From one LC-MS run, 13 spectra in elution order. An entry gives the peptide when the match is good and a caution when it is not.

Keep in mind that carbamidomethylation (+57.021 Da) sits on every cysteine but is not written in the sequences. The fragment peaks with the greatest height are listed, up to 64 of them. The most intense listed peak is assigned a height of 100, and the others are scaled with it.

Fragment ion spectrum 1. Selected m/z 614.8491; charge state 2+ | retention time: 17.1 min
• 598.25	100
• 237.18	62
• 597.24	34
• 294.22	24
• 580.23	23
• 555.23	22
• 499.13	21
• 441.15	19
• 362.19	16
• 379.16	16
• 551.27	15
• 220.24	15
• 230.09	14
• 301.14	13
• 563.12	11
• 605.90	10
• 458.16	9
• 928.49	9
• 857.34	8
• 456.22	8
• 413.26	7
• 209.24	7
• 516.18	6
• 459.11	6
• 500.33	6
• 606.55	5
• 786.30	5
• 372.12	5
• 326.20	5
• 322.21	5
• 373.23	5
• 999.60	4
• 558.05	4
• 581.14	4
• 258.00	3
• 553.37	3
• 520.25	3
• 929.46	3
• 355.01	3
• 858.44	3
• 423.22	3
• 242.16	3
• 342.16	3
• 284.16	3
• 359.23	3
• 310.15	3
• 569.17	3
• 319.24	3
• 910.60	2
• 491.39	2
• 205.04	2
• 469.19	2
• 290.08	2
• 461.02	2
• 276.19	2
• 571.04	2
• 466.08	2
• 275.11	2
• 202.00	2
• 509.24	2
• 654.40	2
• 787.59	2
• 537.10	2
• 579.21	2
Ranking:
1. NDAAAAEK[Butyryl]IKK [outside chance]
2. NDAAAAEKIK[Butyryl]K [outside chance]
Fragment ions (first sequence):
275.11  y2
857.34  y7
928.49  y8
999.60  y9
230.09  b2
301.14  b3
372.12  b4
910.60  y8-H2O
284.16  b3-NH3
355.01  b4-NH3
202.00  a2
605.90  p-H2O(2+)
858.44  y7 13C
929.46  y8 13C

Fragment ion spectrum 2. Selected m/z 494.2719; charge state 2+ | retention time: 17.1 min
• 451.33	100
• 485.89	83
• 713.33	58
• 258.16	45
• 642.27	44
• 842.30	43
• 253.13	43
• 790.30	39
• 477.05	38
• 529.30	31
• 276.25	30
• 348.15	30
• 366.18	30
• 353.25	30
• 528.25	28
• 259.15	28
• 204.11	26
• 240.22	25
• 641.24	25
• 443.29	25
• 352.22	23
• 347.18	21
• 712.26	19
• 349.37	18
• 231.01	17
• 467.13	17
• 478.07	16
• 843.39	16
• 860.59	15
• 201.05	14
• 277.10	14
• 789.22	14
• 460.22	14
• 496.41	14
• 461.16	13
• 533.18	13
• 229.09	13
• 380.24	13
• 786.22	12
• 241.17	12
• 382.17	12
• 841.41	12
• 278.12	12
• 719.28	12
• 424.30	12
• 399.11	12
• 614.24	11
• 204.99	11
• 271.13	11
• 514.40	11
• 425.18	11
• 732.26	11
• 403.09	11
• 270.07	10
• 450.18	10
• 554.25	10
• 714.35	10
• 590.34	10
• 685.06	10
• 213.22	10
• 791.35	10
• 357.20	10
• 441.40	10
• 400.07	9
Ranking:
1. K[Butyryl]AEELAEK [probable]
Modifications: butyrylation on K1
Chemical formula: C43H74N10O16
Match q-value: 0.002
Protein match: Cysteine synthase (cysK, P37887)
Protein positions: 129-136
Fragment ions:
276.25  y2
347.18  y3
460.22  y4
789.22  y7
270.07  b2
399.11  b3
528.25  b4
641.24  b5
712.26  b6
841.41  b7
253.13  b2-NH3
382.17  b3-NH3

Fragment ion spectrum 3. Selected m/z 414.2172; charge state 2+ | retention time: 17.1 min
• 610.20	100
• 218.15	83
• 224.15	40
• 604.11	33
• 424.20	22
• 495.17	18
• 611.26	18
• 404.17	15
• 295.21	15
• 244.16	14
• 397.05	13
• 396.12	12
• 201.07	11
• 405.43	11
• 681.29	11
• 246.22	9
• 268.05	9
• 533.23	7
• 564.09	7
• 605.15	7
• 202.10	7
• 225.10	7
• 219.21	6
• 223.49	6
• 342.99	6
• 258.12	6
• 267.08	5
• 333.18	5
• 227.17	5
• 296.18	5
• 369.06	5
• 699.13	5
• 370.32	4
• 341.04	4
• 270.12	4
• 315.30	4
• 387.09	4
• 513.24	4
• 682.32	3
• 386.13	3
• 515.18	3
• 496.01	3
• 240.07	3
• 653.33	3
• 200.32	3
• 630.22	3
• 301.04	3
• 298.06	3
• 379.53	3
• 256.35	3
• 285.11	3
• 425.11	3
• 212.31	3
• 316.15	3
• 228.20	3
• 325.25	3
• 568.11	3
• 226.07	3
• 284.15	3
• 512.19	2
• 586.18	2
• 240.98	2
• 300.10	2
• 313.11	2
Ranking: not identified

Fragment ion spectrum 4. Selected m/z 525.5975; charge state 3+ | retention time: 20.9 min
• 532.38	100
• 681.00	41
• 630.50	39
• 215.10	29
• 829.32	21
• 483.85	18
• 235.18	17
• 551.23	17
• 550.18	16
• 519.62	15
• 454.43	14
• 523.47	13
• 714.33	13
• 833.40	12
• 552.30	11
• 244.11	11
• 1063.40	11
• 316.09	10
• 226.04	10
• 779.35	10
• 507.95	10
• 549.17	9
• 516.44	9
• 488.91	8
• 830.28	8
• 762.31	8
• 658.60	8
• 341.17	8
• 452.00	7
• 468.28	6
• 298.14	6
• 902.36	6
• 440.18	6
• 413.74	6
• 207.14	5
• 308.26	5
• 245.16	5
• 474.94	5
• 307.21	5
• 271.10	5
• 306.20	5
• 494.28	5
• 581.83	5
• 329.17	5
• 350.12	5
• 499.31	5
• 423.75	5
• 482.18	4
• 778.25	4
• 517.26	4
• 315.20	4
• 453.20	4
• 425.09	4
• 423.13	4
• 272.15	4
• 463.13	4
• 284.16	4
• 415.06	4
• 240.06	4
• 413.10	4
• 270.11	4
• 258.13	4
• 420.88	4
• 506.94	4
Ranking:
1. DVTPVPHN[Deamidated]GCRPPK [probable]
Modifications: deamidation on N8
Chemical formula: C67H107N21O21S
Protein match: Small ribosomal subunit protein uS11 (rpsK, P04969)
Protein positions: 114-127
Fragment ions:
244.11  y2
341.17  y3
329.17  y5(2+)
714.33  y6
829.32  y7
483.85  y8(2+)
1063.40  y9
532.38  y9(2+)
581.83  y10(2+)
630.50  y11(2+)
681.00  y12(2+)
454.43  y12(3+)
215.10  b2
316.09  b3
413.10  b4
226.04  y2-H2O
298.14  b3-H2O
494.28  b5-H2O
519.62  p-H2O(3+)
830.28  y7 13C

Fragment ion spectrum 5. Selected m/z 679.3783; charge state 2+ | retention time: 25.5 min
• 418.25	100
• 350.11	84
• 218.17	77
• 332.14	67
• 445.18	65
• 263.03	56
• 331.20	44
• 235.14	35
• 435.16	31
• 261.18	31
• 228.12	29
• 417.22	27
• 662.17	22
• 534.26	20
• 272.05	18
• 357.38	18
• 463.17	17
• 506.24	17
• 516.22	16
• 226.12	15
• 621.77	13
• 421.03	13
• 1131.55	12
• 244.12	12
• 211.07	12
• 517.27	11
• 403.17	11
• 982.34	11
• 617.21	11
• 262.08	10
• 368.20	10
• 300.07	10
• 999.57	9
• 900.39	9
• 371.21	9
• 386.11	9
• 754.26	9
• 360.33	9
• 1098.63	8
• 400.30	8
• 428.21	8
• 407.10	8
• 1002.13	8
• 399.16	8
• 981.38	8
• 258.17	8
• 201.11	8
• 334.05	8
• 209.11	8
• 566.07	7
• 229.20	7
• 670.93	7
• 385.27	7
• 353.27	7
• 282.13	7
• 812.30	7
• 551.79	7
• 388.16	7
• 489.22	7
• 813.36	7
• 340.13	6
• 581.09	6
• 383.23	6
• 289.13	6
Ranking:
1. VQEWK[Butyryl]ASVVNK [outside chance]
Fragment ions:
261.18  y2
360.33  y3
617.21  y6
566.07  y9(2+)
228.12  b2
357.38  b3
371.21  b5(2+)
812.30  b6
244.12  y2-NH3
211.07  b2-NH3
340.13  b3-NH3
981.38  b8-NH3

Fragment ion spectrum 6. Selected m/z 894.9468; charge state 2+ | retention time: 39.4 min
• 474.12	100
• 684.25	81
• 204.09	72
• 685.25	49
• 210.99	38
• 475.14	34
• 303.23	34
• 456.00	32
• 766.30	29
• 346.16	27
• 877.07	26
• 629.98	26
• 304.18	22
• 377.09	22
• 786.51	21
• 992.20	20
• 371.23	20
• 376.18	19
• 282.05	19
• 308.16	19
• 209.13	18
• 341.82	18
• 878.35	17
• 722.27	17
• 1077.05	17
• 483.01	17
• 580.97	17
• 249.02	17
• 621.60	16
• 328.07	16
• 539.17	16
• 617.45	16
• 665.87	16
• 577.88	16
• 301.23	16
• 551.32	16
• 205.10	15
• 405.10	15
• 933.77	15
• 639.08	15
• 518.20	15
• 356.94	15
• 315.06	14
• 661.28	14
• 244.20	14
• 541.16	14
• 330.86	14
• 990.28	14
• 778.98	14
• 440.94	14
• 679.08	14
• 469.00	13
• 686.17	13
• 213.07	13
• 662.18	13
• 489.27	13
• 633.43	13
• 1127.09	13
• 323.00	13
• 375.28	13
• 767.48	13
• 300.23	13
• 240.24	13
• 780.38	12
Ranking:
1. ETDLAHVDQVETFVGK picked at isotope +1 [secure]
Modifications: none
Chemical formula: C78H122N20O28
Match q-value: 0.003
Protein match: Probable cell wall elongation regulator TseB (tseB, P54396)
Protein positions: 48-63
Fragment ions:
204.09  y2
303.23  y3
551.32  y5
629.98  y11(2+)
346.16  b3
766.30  b7
213.07  b2-H2O
328.07  b3-H2O
767.48  b7 13C

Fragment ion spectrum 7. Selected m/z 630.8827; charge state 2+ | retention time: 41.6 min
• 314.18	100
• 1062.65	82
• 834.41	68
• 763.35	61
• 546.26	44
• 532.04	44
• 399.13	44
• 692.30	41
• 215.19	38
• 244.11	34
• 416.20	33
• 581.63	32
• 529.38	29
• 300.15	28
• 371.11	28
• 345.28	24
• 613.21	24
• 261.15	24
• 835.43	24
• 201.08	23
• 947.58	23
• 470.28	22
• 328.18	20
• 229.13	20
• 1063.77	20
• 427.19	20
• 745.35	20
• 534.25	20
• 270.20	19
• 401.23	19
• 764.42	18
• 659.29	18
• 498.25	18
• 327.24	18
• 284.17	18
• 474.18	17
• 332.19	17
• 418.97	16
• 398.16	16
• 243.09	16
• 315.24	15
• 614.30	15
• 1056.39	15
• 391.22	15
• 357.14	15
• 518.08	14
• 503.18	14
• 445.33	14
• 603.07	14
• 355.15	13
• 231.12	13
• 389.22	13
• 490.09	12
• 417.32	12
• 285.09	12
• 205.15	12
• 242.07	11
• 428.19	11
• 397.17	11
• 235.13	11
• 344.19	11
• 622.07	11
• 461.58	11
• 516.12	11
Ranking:
1. VVDLAAYIAK[Butyryl]K [uncertain]
2. VVDLAAYIAKK[Butyryl] [outside chance]
Protein match: Glyceraldehyde-3-phosphate dehydrogenase 1 (gapA, P09124)
Protein positions: 323-333
Fragment ions (first sequence):
345.28  y2
416.20  y3
529.38  y4
692.30  y5
763.35  y6
834.41  y7
947.58  y8
1062.65  y9
532.04  y9(2+)
581.63  y10(2+)
314.18  b3
427.19  b4
498.25  b5
327.24  y2-H2O
328.18  y2-NH3
622.07  p-H2O(2+)
417.32  y3 13C
764.42  y6 13C
835.43  y7 13C
1063.77  y9 13C

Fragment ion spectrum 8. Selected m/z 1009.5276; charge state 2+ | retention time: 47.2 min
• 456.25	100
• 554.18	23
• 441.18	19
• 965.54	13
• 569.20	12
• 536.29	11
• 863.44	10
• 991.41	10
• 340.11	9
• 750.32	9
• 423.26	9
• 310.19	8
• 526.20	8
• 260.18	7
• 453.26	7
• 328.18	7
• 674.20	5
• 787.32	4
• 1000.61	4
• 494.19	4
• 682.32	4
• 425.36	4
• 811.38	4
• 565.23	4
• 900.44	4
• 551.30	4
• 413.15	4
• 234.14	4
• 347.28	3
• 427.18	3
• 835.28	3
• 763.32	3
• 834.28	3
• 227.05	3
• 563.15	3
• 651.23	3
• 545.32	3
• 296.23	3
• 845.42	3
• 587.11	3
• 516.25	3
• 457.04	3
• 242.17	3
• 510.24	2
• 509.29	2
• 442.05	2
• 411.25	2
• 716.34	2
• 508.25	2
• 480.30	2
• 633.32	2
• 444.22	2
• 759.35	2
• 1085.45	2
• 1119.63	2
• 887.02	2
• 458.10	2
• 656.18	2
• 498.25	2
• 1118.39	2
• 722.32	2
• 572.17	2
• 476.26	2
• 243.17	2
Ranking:
1. MNK[Butyryl]TELINAVAEASELSK [uncertain]
Fragment ions:
234.14  y2
347.28  y3
476.26  y4
563.15  y5
763.32  y7
834.28  y8
444.22  b3
674.20  b5
787.32  b6
900.44  b7
1085.45  b9
427.18  b3-NH3
759.35  a6

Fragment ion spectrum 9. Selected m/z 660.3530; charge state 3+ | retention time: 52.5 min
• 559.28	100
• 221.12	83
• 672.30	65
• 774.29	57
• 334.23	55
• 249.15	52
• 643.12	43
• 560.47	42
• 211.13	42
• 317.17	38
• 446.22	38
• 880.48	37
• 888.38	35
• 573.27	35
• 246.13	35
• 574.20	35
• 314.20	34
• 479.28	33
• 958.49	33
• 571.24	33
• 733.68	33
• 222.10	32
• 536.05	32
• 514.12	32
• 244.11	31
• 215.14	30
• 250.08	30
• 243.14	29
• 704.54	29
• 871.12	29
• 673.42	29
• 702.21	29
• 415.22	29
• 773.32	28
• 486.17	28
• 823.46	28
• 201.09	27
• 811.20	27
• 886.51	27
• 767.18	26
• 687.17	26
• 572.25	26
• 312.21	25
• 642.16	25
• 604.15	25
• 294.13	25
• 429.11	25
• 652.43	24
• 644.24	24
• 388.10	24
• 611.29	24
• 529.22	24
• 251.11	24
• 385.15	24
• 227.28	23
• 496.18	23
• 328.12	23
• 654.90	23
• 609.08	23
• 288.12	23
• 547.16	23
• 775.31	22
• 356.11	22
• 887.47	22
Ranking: no confident match

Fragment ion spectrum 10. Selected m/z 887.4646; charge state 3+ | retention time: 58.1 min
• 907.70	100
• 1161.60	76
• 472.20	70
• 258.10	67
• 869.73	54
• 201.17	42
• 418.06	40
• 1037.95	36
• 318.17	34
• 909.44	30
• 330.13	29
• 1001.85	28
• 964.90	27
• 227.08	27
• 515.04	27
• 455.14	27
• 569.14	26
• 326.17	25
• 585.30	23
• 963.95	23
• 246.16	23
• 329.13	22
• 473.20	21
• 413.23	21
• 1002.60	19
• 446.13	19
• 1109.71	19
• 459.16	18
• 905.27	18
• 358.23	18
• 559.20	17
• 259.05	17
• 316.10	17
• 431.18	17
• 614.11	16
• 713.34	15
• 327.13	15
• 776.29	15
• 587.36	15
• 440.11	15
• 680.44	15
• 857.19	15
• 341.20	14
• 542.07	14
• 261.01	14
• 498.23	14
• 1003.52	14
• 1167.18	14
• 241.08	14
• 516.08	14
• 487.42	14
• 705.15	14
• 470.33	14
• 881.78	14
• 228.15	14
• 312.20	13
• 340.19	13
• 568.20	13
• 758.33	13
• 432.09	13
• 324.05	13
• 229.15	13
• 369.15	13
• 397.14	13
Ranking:
1. AGEAEEFLPLEDLHAEPVKLPEVK [secure]
Modifications: none
Chemical formula: C121H190N28O39
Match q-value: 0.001
Protein match: 2,3-dihydroxybenzoate-AMP ligase (dhbE, P40871)
Protein positions: 157-180
Fragment ions:
246.16  y2
472.20  y4
585.30  y5
713.34  y6
909.44  y8
1109.71  y10
680.44  y12(2+)
907.70  y16(2+)
963.95  y17(2+)
1037.95  y18(2+)
258.10  b3
329.13  b4
776.29  b14(2+)
440.11  b5-H2O
569.14  b6-H2O
559.20  a6
881.78  p-H2O(3+)
473.20  y4 13C

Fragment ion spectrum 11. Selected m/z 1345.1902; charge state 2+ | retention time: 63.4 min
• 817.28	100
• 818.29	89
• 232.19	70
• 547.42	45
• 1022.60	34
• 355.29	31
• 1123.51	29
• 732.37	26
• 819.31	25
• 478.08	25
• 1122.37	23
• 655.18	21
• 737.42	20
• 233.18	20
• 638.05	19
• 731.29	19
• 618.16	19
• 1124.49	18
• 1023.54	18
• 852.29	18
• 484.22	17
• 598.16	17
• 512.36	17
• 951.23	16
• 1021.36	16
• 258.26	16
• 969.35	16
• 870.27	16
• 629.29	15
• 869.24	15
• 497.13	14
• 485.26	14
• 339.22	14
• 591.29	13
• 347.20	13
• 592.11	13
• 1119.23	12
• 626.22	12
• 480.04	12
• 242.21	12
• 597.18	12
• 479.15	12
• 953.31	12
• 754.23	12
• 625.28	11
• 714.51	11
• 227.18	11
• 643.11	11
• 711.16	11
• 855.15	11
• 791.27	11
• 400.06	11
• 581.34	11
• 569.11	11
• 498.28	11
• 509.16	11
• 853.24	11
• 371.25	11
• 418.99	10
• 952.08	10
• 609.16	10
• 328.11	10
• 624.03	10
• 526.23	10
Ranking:
1. LLQENGVDVIGISEVTGFPEIMDGR picked at isotope +1 [favoured]
2. LLQENGVN[Deamidated]VIGISEVTGFPEIMDGR picked at isotope +1 [outside chance]
Fragment ions (first sequence):
232.19  y2
347.20  y3
478.08  y4
591.29  y5
817.28  y7
1021.36  y9
1122.37  y10
227.18  b2
355.29  b3
484.22  b4
598.16  b5
655.18  b6
754.23  b7
869.24  b8
737.42  b7-NH3
852.29  b8-NH3
951.23  b9-NH3
853.24  b8-NH3 13C
952.08  b9-NH3 13C

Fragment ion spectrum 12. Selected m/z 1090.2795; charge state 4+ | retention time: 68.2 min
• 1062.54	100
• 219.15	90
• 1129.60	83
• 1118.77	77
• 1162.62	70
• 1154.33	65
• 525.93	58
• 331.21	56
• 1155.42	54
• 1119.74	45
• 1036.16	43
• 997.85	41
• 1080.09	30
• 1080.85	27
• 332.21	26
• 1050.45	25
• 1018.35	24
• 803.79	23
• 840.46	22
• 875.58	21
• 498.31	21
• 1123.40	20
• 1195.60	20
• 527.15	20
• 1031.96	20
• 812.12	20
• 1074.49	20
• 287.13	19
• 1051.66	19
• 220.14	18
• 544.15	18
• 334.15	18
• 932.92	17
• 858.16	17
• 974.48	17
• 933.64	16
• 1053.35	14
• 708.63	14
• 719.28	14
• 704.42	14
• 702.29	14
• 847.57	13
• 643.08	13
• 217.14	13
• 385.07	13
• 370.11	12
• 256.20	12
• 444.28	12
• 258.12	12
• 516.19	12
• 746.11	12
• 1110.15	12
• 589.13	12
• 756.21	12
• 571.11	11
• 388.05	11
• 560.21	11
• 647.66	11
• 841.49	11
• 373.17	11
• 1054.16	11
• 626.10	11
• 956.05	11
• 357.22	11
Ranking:
1. AFIN[Deamidated]GNTGVVFGEWSEIQTAIEENQSKIEDYVVENDRR [outside chance]
Fragment ions:
331.21  y2
560.21  y4
444.28  y7(2+)
1050.45  y8
525.93  y8(2+)
704.42  y11(2+)
812.12  y13(2+)
932.92  y15(2+)
1154.33  y19(2+)
1080.09  y27(3+)
219.15  b2
719.28  b7
875.58  b9
974.48  b10
1118.77  b21(2+)
702.29  b7-NH3

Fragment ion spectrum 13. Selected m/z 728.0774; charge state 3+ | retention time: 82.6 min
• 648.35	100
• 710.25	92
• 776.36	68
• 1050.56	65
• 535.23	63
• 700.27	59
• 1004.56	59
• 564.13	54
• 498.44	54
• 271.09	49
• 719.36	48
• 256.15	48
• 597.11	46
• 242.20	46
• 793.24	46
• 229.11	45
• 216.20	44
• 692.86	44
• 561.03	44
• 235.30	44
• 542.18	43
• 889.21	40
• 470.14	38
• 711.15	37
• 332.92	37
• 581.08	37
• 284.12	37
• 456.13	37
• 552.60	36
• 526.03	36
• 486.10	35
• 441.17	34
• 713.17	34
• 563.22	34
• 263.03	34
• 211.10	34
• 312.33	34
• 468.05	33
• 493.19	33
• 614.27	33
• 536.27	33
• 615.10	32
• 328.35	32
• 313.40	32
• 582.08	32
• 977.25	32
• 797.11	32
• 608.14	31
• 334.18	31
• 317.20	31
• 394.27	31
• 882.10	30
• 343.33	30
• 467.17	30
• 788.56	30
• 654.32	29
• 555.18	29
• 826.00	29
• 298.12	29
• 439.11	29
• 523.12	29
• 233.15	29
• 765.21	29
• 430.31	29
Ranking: not identified

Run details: Species sampled: Bacillus subtilis subsp. subtilis NCIB 3610 = ATCC 6051 = DSM 10. Conditions of this sample: strain: NCIB 3610; material: pellicle biofilm cells; time: 28 h. The digestion used trypsin. Tandem mass spectra were obtained by HCD. MS2 resolution: low (0.5 m/z tolerance).